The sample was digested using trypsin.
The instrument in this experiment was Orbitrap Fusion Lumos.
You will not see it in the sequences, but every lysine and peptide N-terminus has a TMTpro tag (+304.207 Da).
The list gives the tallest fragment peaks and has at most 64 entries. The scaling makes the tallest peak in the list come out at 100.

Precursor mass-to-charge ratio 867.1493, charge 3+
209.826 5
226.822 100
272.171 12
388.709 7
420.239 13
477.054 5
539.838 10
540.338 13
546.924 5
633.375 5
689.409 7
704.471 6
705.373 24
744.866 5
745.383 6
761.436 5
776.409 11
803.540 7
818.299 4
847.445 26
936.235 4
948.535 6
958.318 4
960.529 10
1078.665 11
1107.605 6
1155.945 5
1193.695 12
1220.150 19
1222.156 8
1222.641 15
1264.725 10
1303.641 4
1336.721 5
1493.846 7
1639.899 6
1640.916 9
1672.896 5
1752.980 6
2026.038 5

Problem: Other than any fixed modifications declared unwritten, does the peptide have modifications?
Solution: Nope.

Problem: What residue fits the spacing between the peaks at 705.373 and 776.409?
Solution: Gap: 71.036 | Match: alanine (A) | Residue mass: 71.037

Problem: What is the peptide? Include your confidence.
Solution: {"DLGDAALFDIADQFVKPR": "99%"}

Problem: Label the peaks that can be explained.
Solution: {"272.17": "y2", "420.24": "b1", "539.84": "y6^2", "540.34": "y6^2+i", "689.41": "y9^2", "704.47": "y3", "705.37": "b4", "776.41": "b5", "803.54": "y4", "847.45": "b6", "960.53": "b7", "1078.67": "y6", "1107.61": "b8", "1193.70": "y7", "1264.73": "y8", "1639.90": "y11", "1640.92": "y11+i", "1752.98": "y12"}

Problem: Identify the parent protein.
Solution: Efflux transporter (nolG, Q6MIU0), residues 147 to 164.